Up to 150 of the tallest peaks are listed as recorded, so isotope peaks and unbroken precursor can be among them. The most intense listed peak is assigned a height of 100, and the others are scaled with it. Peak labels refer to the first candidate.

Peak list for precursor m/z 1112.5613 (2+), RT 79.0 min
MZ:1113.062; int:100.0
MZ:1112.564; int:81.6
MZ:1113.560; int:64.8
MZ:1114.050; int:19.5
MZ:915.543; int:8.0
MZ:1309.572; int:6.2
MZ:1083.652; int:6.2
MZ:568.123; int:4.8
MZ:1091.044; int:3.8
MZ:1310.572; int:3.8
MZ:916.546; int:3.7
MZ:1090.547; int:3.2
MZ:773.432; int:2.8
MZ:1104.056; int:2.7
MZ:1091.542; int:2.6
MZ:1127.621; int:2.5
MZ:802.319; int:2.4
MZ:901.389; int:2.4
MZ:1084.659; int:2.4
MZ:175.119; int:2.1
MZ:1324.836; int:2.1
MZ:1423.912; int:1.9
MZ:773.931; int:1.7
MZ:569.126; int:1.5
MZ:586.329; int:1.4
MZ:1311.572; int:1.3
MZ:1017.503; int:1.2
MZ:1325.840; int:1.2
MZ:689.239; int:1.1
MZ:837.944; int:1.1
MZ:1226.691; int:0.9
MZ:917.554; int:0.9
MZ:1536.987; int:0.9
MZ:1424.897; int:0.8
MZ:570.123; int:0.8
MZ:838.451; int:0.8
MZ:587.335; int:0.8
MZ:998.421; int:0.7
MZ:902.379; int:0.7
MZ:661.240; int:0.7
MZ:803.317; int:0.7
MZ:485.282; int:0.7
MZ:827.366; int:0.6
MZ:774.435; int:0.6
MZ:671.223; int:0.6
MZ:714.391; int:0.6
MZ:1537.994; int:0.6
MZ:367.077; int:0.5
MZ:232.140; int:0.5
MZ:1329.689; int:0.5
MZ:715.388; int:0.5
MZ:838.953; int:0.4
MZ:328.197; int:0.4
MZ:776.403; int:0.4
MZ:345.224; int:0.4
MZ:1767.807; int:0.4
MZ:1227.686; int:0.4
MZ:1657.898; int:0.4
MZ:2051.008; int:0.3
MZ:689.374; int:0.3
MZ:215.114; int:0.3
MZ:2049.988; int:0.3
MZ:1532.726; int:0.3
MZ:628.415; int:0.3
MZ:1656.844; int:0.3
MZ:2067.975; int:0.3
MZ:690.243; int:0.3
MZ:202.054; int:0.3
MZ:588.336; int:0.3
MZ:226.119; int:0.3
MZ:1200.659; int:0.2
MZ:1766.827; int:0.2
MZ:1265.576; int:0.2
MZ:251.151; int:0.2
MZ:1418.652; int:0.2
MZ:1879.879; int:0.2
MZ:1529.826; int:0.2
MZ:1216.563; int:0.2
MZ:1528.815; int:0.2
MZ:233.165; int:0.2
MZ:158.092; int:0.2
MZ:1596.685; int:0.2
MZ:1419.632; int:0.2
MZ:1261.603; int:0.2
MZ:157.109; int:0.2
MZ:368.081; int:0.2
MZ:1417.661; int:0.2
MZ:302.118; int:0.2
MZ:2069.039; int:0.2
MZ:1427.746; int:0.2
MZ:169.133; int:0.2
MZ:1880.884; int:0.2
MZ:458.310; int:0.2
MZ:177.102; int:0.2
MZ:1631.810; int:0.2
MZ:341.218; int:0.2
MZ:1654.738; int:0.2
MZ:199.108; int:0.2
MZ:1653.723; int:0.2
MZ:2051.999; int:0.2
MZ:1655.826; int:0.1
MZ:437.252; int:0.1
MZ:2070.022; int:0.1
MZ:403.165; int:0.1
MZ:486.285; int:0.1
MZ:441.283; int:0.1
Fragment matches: y1 175.119, y2 232.140, y3 345.224, y4 458.310, y6 628.415, y9 915.543, y11 1127.621, y12 1226.691, y14(2+) 773.432, b8 998.421, b11 1309.572, b15 1653.723, b15(2+) 827.366, b17 1879.879, b19 2049.988, y1-H2O 157.109, y1-NH3 158.092, y2-NH3 215.114, y3-NH3 328.197, y4-NH3 441.283, y14-NH3 1528.815, b3-H2O 302.118, b4-H2O 403.165, precursor(2+) 1112.564, y14(2+) iso1 773.931, y14(2+) iso2 774.435, y9 iso1 916.546, y9 iso2 917.554, precursor(2+) iso1 1113.062, precursor(2+) iso2 1113.560, y12 iso1 1227.686, b11 iso1 1310.572, b11 iso2 1311.572, y14-NH3 iso1 1529.826, b15 iso1 1654.738, b17 iso1 1880.884, b19 iso1 2051.008, b19 iso2 2051.999
Rank 1: TSMTEEYRVPDGMVGLIIGR (0.99)
Modifications: none | Precursor error: +2.4 ppm | Bonds covered: 10 of 19 | Observed mass: 2223.108 Da

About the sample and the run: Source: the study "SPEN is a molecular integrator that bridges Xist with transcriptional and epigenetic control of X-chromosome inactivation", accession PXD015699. Taxonomy: Mus musculus. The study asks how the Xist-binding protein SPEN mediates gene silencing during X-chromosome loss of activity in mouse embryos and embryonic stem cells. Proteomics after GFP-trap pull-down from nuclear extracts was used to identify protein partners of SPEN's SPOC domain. Recorded for this sample: material: nuclear extract; extract: GFP-trap immunoprecipitate. The proteins were cleaved with trypsin. Instrument and fragmentation method: Q Exactive HF-X, HCD.